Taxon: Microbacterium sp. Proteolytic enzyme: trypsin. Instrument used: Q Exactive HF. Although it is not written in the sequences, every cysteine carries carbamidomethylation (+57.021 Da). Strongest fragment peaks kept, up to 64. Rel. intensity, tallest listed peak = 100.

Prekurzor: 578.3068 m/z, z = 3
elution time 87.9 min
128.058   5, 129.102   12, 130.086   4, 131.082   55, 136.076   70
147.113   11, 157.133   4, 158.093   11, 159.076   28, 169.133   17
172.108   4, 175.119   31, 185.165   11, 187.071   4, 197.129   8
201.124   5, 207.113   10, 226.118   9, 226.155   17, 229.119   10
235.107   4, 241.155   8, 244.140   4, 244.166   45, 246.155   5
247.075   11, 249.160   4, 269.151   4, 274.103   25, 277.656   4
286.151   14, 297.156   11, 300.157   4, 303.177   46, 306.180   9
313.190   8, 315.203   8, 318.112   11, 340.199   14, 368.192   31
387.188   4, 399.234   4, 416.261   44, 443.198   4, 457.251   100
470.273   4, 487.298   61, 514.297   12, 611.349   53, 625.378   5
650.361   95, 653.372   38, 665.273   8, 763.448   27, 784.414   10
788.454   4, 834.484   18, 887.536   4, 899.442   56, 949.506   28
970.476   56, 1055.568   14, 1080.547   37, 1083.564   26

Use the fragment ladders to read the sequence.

In neutral form, the 3+ precursor at m/z 578.3068 has a mass of 1731.899 Da.

y ions in order from the C-terminus, measured from water plus a proton (19.018):
y1 175.119: +156.101 = R
y2 246.155: +71.036 = A
y3 303.177: +57.022 = G
y4 416.261: +113.084 = L/I
y5 487.298: +71.037 = A
y6 650.361: +163.063 = Y
y7 763.448: +113.087 = L/I
y8 834.484: +71.036 = A
y9 949.506: +115.022 = D
y10 1080.547: +131.041 = M
Last y -> MH+ (whole peptide): 652.36 = a gap, left open

b-ion series, N-terminus onward, starting at 1.007 (a proton):
b2 244.140: +243.133 = tentatively D + K, or R + S, order unknown
b4 457.251: +213.111 = tentatively G + R, or N + V, order unknown
b6 653.372: +196.121 = tentatively P + V, order unknown
b7 784.414: +131.042 = M
b8 899.442: +115.028 = D
b9 970.476: +71.034 = A
b10 1083.564: +113.088 = L/I

Partial sequence: (243.133 Da)(213.111 Da)(196.121 Da)MDALYALGAR. L is written for L/I.

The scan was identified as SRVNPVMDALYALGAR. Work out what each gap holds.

The gap of 243.133 is SR, calculated 243.133.
The gap of 213.111 is VN, calculated 213.111.
The gap of 196.121 is PV, calculated 196.121.
Its calculated mass is 1731.909 Da, and the precursor gives 1731.899.

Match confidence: very likely
Fragment annotation: y1 175.119 | y2 246.155 | y3 303.177 | y4 416.261 | y5 487.298 | y6 650.361 | y7 763.448 | y8 834.484 | y9 949.506 | y10 1080.547 | b2 244.140 | b3 2+ 172.108 | b4 457.251 | b5 2+ 277.656 | b6 653.372 | b7 784.414 | b8 899.442 | b9 970.476 | b10 1083.564 | y1-NH3 158.093 | y3-NH3 286.151 | y4-NH3 399.234 | y5-NH3 470.273 | a6 625.378 | a10 1055.568 | int(DA-CO) 159.076 | int(PV-CO) 169.133 | int(DA) 187.071 | int(PV) 197.129 | int(YA-CO) 207.113 | int(YA) 235.107 | int(MD) 247.075 | int(DAL) 300.157 | int(MDA) 318.112 | int(PVMD) 443.198 | imm Y 136.076